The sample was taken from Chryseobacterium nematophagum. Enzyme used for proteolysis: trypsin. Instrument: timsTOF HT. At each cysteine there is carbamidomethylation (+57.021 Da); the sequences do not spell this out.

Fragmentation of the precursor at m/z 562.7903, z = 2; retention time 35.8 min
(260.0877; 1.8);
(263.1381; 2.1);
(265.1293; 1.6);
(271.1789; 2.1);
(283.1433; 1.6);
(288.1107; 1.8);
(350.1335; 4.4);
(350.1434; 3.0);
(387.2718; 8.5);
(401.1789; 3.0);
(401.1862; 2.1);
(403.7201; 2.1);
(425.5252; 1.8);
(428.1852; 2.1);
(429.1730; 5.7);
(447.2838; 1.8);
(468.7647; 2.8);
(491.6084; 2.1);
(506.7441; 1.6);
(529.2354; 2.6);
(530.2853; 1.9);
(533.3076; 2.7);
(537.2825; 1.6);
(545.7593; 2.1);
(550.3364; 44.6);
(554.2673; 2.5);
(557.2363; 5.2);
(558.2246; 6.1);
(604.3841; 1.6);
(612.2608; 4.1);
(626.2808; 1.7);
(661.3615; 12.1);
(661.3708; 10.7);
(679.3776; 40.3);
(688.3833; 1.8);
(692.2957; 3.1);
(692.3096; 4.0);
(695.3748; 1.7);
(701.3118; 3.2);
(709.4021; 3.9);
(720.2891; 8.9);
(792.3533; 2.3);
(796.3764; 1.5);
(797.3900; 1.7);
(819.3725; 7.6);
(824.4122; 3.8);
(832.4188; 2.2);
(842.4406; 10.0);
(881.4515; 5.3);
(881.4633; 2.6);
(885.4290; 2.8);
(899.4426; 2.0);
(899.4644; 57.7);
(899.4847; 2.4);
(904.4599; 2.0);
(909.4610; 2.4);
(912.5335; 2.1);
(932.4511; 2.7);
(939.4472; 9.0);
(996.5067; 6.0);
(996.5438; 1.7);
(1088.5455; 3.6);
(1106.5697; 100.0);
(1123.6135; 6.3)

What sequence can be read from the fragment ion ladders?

The precursor sits at m/z 562.7903 with charge 2+, so the neutral mass is 1123.566 Da.

y ions: C-terminus first, starting mass water plus a proton (19.018):
y 387.2718: +368.2540 = an open gap
y 550.3364: +163.0646 = Y
y 679.3776: +129.0412 = E
y 842.4406: +163.0630 = Y
y 899.4644: +57.0238 = G
y 996.5067: +97.0423 = P
The last y ion falls 128.07 short of MH+, which corresponds to Q

Reading, N- to C-terminus: QPGYEY{368.2540} (unresolved stretches are given as masses).

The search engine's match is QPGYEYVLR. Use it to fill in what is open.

VLR accounts for the 368.2540 gap (calc. 368.254).
The peptide's calculated mass is 1123.566 Da.

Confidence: 99%
Peak identities:
mz,ion
899.4644,y7
550.3364,y4
679.3776,y5
661.3708,y5-H2O
842.4406,y6
387.2718,y3
819.3725,b7-H2O
558.2246,b5-NH3
996.5067,y8
429.1730,b4-NH3
881.4515,y7-H2O
557.2363,b5-H2O
350.1335,internal GYE
932.4511,b8-H2O
533.3076,y4-NH3
263.1381,internal YV
271.1789,y2-NH3
265.1293,b3-H2O
283.1433,b3